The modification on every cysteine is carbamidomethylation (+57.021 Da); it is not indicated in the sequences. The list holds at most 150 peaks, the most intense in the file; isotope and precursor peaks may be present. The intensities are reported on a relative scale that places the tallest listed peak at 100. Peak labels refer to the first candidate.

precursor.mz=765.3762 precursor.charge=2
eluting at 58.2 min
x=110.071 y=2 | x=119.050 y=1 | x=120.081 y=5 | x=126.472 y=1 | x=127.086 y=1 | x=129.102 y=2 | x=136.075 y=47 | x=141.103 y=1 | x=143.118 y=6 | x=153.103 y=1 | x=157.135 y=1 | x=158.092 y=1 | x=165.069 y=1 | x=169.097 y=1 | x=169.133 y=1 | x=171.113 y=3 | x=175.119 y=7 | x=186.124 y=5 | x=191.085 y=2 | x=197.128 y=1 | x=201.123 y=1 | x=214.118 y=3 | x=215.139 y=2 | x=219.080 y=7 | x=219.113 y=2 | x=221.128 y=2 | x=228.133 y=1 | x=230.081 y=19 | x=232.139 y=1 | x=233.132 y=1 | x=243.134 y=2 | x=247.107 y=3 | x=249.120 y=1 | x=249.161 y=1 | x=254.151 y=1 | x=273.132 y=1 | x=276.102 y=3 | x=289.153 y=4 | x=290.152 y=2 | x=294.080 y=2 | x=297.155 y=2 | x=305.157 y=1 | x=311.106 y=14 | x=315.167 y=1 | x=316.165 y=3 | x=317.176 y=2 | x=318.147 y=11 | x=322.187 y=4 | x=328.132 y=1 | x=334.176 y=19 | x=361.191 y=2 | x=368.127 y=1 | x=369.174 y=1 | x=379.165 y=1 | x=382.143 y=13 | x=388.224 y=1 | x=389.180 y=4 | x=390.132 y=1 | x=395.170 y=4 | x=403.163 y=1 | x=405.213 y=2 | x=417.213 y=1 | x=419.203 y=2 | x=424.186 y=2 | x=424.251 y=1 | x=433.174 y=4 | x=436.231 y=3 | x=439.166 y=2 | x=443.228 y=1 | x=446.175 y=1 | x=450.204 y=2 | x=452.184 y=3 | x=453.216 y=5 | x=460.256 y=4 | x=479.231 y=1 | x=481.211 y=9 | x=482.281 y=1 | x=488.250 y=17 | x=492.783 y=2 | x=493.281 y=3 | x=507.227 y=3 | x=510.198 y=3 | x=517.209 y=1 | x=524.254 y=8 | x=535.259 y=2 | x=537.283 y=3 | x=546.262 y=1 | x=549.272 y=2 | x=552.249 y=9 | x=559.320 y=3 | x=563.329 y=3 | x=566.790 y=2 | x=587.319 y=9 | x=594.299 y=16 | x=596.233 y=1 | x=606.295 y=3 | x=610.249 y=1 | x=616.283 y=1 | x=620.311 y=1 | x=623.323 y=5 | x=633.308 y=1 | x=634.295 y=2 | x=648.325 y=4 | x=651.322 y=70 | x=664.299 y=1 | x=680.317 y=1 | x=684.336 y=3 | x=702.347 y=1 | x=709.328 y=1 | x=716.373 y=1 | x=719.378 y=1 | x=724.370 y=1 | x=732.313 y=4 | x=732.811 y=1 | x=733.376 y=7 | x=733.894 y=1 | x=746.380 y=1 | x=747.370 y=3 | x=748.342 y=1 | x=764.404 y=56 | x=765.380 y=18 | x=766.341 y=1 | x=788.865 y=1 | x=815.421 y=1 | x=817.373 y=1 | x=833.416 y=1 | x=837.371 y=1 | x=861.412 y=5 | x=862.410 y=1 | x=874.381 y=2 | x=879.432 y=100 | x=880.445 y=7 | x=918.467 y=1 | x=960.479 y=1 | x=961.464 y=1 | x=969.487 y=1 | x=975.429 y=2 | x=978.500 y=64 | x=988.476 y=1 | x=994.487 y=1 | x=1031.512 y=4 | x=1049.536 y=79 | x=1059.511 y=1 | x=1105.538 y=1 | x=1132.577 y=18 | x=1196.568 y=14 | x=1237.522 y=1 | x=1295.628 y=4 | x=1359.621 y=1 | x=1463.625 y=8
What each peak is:
120.081,imm F
136.075,imm Y
143.118,a2
153.103,b2-H2O
158.092,y1-NH3
171.113,b2
175.119,y1
191.085,internal M[Oxidation]A-CO
219.080,internal M[Oxidation]A
228.133,internal LGG
305.157,y2-NH3
311.106,internal YM[Oxidation]
316.165,b3-H2O
318.147,internal M[Oxidation]AV
322.187,y2
334.176,b3
382.143,internal YM[Oxidation]A
417.213,b4-CH4SO
419.203,y3-NH3
433.174,internal M[Oxidation]AVD
436.231,y3
453.216,a4
481.211,b4
488.250,b5-CH4SO
524.254,a5
537.283,y4
552.249,b5
587.319,b6-CH4SO
594.299,y5
623.323,a6
633.308,b6-H2O
634.295,y6-NH3
648.325,y12-CH4SO 2+
651.322,b6
680.317,y12 2+
702.347,b7-CH4SO
733.376,precursor-CH4SO 2+
747.370,y7-NH3
765.380,precursor 2+
861.412,b8-H2O
862.410,b8-H2O iso1
879.432,b8
960.479,y9-H2O
961.464,y9-NH3
978.500,y9
1049.536,y10
1132.577,y11-CH4SO
1196.568,y11
ID: GLYM[Oxidation]AVDLGGTNFR
Confidence: 99%
Alternatives: none found
Calculated monoisotopic mass: 1528.7344 Da
Precursor error: +2.2 ppm
Intensity explained: 72%
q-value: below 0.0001
Protein: glucokinase (SMACR_01265, A0A8S8ZXR2)
Residues: 261-274
Taxon: Sordaria macrospora
Observed mass: 1528.738 Da
Stretches of unproven order: G1-L2, D7-L8

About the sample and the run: Sampled organism(s): Sordaria macrospora. The sample: strain: R19027 (wild type); genotype: wild type; genome: PRJNA391581; material: mycelium; time: 7 days; medium: BMM liquid medium; method: trypsin digestion, pH 8. Protease used: trypsin.